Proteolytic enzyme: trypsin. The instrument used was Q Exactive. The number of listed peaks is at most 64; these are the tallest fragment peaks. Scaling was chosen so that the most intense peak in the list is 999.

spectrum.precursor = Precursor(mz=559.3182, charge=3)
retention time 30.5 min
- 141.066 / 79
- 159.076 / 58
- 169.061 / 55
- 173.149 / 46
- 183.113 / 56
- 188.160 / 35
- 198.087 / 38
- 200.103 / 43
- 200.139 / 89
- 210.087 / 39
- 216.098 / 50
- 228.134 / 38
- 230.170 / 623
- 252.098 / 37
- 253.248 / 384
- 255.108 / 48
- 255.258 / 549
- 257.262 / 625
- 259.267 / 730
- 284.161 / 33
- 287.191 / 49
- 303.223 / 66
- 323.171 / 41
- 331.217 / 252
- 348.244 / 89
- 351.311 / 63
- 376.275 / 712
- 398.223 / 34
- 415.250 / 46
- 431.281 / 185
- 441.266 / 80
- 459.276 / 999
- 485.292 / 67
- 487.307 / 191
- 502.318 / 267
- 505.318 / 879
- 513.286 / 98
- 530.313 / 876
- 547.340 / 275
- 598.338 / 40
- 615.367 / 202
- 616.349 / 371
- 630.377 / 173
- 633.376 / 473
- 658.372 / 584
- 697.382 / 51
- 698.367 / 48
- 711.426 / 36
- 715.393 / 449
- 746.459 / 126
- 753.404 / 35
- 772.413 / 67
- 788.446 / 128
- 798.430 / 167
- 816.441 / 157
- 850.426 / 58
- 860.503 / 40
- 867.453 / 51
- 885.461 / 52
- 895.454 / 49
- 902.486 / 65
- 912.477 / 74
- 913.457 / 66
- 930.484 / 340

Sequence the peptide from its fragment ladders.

The precursor, m/z 559.3182 with charge state 3+, has neutral mass 1674.933 Da.

Reading from the C-terminal end, the y series starts at water plus a proton (19.018):
y1 376.275: +357.257 = K(+229.16)
y2 505.318: +129.043 = E
y3 633.376: +128.058 = Q
y4 746.459: +113.083 = L/I
y5 860.503: +114.044 = N
Delta mass, final y ion to intact peptide (MH+): 815.44 = residues left unassigned

b fragments, read from the N-terminus, starting with one proton (1.007):
b1 331.217: +330.210 = T with the terminal +229.16
b2 459.276: +128.059 = Q
b3 530.313: +71.037 = A
b4 658.372: +128.059 = Q
b5 715.393: +57.021 = G
b6 816.441: +101.048 = T
b7 930.484: +114.043 = N

Answer: the peptide is (+229.16)-TQAQGTNLQEK(+229.16), with calculated mass 1674.931 Da. The steps do not tell L from I, so the letters chosen there are not shown by the ladders.

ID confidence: 99%
Interpreted peaks: y1 at 376.28 | y2 at 505.32 | y3 at 633.38 | y4 at 746.46 | y5 at 860.50 | b1 at 331.22 | b2 at 459.28 | b3 at 530.31 | b4 at 658.37 | b5 at 715.39 | b6 at 816.44 | b7 at 930.48 | y2-18 at 487.31 | y3-18 at 615.37 | y3-17 at 616.35 | b2-18 at 441.27 | b3-17 at 513.29 | b5-18 at 697.38 | b5-17 at 698.37 | b6-18 at 798.43 | b7-18 at 912.48 | b7-17 at 913.46 | a1 at 303.22 | a2 at 431.28 | a3 at 502.32 | a4 at 630.38 | a6 at 788.45 | a7 at 902.49 | internal-GT-18 at 141.07 | internal-GT at 159.08 | internal-TN-18 at 198.09 | internal-QA at 200.10 | internal-NL-28 at 200.14 | internal-TN at 216.10 | internal-NL at 228.13 | tag ion at 230.17